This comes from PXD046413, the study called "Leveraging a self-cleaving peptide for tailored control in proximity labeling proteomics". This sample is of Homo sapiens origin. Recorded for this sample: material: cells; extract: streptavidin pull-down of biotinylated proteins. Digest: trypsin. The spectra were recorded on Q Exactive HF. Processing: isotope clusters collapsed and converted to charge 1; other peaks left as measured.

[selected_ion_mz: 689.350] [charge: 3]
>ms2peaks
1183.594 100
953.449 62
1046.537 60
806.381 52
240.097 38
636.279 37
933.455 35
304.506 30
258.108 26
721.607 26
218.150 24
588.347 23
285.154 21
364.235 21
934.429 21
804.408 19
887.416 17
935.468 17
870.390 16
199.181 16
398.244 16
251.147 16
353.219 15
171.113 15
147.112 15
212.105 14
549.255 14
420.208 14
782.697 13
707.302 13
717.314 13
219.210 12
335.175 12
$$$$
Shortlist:
1. GPYDVANLGLLFGLSESDAK, 90%
Modified residues: none
Monoisotopic mass: 2065.0368 Da
Intensity explained: 34%
From protein: Ribonuclease P protein subunit p30 (RPP30, P78346)
Taxon: Homo sapiens
Interpreted peaks:
147.112 y1
218.150 y2
285.154 internal-VAN
420.208 y4
549.255 y5
636.279 y6
717.314 b7
806.381 y8
870.390 b9-NH3
887.416 b9
953.449 y9